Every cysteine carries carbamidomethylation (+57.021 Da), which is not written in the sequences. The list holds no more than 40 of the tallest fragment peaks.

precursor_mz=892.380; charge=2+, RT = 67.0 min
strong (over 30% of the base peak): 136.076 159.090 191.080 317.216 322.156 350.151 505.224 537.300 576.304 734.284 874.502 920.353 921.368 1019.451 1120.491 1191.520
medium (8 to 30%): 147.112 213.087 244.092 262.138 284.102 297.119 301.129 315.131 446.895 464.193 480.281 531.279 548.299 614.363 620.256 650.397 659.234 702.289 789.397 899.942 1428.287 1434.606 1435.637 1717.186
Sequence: YWNEATVWNDNEDK, probability 99%
Modifications: none | Calculated mass: 1782.7485 Da | Explained intensity: 53% | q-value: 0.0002 | From protein: Glucosamine 6-phosphate N-acetyltransferase (GNA1, P43577) | Organism: Saccharomyces cerevisiae | Precursor neutral mass: 1782.745 Da
Assigned peaks: 147.112 = y(1) +K; 262.138 = y(2) +D; 505.224 = y(4) +NE; 620.256 = y(5) +D; 734.284 = y(6) +N; 1019.451 = y(8) +VW; 1120.491 = y(9) +T; 1191.520 = y(10) +A; 1434.606 = y(12) +NE; 350.151 = b(2) +YW; 464.193 = b(3) +N; 322.156 = a(2); 244.092 = internal NE; 297.119 = internal NEA-H2O; 301.129 = internal WN; 315.131 = internal NEA; 136.076 = imm Y; 159.090 = imm W

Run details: Source species: Saccharomyces cerevisiae. The sample: strain: S288c (ATCC 204508); material: tryptic digest of whole cells with spiked-in protein digests; spike-in mixture: sample 1. The peptides result from digestion with trypsin. Peptides were fragmented with HCD and the spectra were recorded on Q Exactive.